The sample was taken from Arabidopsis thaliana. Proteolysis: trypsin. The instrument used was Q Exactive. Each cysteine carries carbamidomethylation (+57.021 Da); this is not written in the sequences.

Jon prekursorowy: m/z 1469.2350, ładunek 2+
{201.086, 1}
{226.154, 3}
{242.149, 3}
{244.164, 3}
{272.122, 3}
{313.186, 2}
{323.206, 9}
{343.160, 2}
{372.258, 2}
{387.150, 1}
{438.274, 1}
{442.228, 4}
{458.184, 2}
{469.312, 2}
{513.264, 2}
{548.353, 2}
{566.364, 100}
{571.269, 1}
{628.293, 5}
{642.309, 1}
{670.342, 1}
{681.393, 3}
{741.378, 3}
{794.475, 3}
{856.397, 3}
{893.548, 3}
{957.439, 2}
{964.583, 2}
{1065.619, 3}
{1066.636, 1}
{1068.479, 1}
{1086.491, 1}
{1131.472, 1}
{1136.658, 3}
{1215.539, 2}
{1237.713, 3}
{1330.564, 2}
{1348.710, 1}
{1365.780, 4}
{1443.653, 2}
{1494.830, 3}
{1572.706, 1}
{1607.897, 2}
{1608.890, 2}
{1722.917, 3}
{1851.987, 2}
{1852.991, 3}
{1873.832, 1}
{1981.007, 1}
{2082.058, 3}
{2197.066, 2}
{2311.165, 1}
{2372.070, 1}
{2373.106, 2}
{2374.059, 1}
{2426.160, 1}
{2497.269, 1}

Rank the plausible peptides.
AVAAEADLDTEEDLEQTATAVLDPPKPK
How sure: 99%

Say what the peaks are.
244.164 is y2; 372.258 is y3; 469.312 is y4; 566.364 is y5; 681.393 is y6; 794.475 is y7; 893.548 is y8; 964.583 is y9; 1065.619 is y10; 1136.658 is y11; 1237.713 is y12; 1365.780 is y13; 1494.830 is y14; 1607.897 is y15; 1722.917 is y16; 1851.987 is y17; 1981.007 is y18; 2082.058 is y19; 2197.066 is y20; 242.149 is b3; 313.186 is b4; 442.228 is b5; 513.264 is b6; 628.293 is b7; 741.378 is b8; 856.397 is b9; 957.439 is b10; 1086.491 is b11; 1215.539 is b12; 1330.564 is b13; 1443.653 is b14; 1572.706 is b15; 2372.070 is b23; 226.154 is y2-H2O; 1068.479 is b11-H2O; 201.086 is int(AE); 272.122 is int(AAE); 323.206 is int(PPK); 343.160 is int(AAEA); 387.150 is int(AEAD); 1608.890 is y15 M+1; 1852.991 is y17 M+1

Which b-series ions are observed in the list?
b3, b4, b5, b6, b7, b8, b9, b10, b11, b12, b13, b14, b15 and b23.